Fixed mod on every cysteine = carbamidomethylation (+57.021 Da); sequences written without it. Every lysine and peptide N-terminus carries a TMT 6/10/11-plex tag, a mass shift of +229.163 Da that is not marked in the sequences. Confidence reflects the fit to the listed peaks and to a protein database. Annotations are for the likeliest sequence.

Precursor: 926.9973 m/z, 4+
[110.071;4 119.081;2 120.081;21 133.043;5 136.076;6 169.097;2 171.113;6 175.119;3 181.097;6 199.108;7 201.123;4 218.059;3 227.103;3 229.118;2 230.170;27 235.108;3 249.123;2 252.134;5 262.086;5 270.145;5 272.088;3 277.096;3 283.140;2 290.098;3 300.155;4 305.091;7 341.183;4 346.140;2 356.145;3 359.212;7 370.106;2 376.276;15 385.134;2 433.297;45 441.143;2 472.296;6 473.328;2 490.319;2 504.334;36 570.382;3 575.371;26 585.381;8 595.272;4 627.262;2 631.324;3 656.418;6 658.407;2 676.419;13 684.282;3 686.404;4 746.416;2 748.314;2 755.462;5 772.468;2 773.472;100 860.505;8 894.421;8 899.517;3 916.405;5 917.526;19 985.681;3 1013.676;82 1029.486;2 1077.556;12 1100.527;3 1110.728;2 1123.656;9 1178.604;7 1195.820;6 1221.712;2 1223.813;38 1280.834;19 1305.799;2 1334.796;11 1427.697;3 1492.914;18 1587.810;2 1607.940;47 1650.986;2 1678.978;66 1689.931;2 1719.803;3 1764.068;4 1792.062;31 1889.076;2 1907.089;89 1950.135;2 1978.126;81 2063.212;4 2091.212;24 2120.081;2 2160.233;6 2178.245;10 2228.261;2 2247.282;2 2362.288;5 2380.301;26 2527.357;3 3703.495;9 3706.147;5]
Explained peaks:
y6	773.472
b14	1907.089
b5	1013.676
b15	1978.126
b12	1678.978
b11	1607.940
y2	433.297
b7	1223.813
y3	504.334
b13	1792.062
whole tag	230.170
y4	575.371
b19	2380.301
b16	2091.212
F immonium	120.081
y8	917.526
b8	1280.834
b10	1492.914
y1	376.276
y5	676.419
y9	1077.556
b17	2178.245
y7	860.505
b3	585.381
internal PT	199.108
internal CGS	305.091
b1	359.212
y10	1178.604
a7	1195.820
internal IG	171.113
b17-H2O	2160.233
b2	472.296
b4	656.418
internal PT-H2O	181.097
internal PTA-H2O	252.134
internal TC	262.086
C(cam) immonium	133.043
internal PTA	270.145
y6-H2O	755.462
b19-H2O	2362.288
internal PIGPDD	595.272
internal LS	201.123
internal PTAA	341.183
a13	1764.068
internal DAI	300.155
a16	2063.212
internal SSD-H2O	272.088
internal CG	218.059
internal SSD	290.098
a5	985.681
y8-H2O	899.517
b20	2527.357
b14-H2O	1889.076
internal GPDD	385.134
internal ID	229.118
b6	1110.728
internal FT	249.123
b18-H2O	2247.282
a15	1950.135
y5-H2O	658.407
internal PDDAID	627.262
a12	1650.986
Suggested sequence: ELLAKPIGPDDAIDALSSDFTCGSPTAAGK
Confidence: 99%
Next best: none close
Molecular formula: C154[13C]12H269N36[15N]3O53S
Theoretical neutral mass: 3703.9587 Da
Precursor mass error: +0.4 ppm
Explained intensity: 89%
Bond coverage: 27 of 29
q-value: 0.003
Neutral mass: 3703.960 Da
Residues the ladder does not order: P9-D10, S18-D19

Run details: This sample is of Homo sapiens origin. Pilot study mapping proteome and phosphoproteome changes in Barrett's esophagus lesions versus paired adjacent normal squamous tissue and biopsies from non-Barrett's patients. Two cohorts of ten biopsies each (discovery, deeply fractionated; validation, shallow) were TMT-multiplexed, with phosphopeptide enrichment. Sample conditions: material: esophageal biopsy; multiplexed: Barrett's esophagus, paired adjacent normal and non-Barrett's control biopsies. Proteins were subjected to digestion with trypsin. These spectra were measured on Q Exactive HF-X. Charge deconvolution was applied to those fragments whose charge was readable.